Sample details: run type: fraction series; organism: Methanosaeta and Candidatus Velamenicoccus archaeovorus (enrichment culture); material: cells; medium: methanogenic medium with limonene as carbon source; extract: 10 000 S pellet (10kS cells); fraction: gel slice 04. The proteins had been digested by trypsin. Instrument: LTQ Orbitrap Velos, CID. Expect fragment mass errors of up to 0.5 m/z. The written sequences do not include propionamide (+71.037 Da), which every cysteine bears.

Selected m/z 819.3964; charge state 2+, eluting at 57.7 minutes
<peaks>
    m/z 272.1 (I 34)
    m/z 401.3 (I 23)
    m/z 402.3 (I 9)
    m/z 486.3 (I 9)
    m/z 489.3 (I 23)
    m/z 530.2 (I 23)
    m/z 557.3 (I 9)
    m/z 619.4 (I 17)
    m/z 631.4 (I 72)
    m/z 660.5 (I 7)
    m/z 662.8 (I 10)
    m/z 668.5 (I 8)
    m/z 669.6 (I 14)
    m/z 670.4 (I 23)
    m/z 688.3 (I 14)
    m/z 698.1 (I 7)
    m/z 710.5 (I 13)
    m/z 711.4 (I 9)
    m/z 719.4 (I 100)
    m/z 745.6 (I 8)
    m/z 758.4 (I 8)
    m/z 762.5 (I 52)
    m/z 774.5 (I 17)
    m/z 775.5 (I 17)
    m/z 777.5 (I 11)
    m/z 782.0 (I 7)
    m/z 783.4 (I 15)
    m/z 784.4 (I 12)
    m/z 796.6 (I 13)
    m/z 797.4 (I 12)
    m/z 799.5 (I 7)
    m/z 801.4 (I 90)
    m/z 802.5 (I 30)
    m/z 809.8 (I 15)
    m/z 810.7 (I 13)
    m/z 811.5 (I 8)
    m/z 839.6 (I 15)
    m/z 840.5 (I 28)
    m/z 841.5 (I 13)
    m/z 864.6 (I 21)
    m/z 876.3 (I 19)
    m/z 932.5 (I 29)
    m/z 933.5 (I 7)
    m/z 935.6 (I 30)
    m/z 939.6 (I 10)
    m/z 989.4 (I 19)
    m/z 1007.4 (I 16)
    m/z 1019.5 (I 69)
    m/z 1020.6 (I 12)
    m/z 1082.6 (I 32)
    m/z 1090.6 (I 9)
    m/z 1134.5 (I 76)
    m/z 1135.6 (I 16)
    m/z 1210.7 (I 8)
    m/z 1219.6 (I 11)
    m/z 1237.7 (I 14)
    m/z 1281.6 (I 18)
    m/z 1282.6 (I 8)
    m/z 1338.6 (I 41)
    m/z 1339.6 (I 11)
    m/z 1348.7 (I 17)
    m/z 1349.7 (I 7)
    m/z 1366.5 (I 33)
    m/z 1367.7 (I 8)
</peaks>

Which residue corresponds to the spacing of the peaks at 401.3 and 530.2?
The observed gap, 128.9, agrees with the residue mass of glutamate (E), 129.0.

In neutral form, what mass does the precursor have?
The calculation (m/z − 1.00728) × 2 returns 1636.778 Da.

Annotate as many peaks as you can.
401.3,y3 +EPR
530.2,y4 +E
631.4,y5 +T
762.5,y6 +M
932.5,y8 +LG
1019.5,y9 +S
1134.5,y10 +D
1281.6,y11 +F
1338.6,y12 +G
719.4,y13^2 +V
619.4,b6
1007.4,b10
1237.7,b12 +TE
1366.5,b13 +E
486.3,b5-H2O
688.3,b7-H2O
801.4,b8-H2O
1090.6,b11-H2O
1219.6,b12-H2O
272.1,y2 or a3
802.5,b8-H2O M+1
933.5,y8 M+1
1020.6,y9 M+1
1135.6,y10 M+1
1282.6,y11 M+1
1339.6,y12 M+1
1367.7,b13 M+1

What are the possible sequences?
LSVGFDSLGMTEEPR (confident, 98%)

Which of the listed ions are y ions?
y3, y4, y5, y6, y8, y9, y10, y11, y12 and y13.

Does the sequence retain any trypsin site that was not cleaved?
No missed cleavages.

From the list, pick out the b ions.
b6, b10, b12 and b13.